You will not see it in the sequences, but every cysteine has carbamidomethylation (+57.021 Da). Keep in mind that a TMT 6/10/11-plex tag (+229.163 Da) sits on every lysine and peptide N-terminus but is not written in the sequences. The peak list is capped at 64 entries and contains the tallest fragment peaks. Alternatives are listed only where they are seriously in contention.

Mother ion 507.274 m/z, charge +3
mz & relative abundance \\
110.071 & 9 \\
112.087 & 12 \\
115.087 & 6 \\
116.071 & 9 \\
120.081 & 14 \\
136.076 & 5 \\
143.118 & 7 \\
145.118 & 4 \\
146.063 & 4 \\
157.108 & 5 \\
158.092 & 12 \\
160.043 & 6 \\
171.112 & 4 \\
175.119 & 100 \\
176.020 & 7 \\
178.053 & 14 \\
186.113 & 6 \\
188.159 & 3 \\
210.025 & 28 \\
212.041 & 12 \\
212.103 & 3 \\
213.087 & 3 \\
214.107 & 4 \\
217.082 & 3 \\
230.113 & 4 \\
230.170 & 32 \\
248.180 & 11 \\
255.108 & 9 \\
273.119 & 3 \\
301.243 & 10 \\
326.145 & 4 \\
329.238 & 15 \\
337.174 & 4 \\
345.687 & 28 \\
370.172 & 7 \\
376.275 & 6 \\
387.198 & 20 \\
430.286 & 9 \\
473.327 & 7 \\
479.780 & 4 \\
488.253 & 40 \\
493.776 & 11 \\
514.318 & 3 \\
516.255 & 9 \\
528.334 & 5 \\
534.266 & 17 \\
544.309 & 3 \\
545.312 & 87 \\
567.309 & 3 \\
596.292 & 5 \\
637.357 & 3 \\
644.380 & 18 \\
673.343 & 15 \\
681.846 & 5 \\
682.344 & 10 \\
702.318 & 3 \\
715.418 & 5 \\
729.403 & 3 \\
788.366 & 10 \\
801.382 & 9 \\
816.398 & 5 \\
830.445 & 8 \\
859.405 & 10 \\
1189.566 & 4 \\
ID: VTDVADRFPDR - 99%
Formula: C63[13C]4H107N18[15N]O21
Calculated monoisotopic mass: 1518.7993 Da
Bonds covered: 9 of 10
Order taken from the database: P9-D10
Annotation: 175.119 -> y1, 387.198 -> y3, 534.266 -> y4, 345.687 -> y5++, 488.253 -> y8++, 596.292 -> y10++, 329.238 -> b1, 430.286 -> b2, 545.312 -> b3, 644.380 -> b4, 715.418 -> b5, 830.445 -> b6, 493.776 -> b7++, 567.309 -> b8++, 673.343 -> b10++, 157.108 -> y1-H2O, 158.092 -> y1-NH3, 273.119 -> y2-NH3, 370.172 -> y3-NH3, 516.255 -> y4-H2O, 337.174 -> y5-NH3++, 788.366 -> y6-NH3, 859.405 -> y7-NH3, 301.243 -> a1, 143.118 -> internal-VA-CO, 171.112 -> internal-VA, 213.087 -> internal-PD, 217.082 -> internal-TD, 112.087 -> R-NH3 immonium, 120.081 -> F immonium, 230.170 -> whole tag

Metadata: Protein cleavage by trypsin.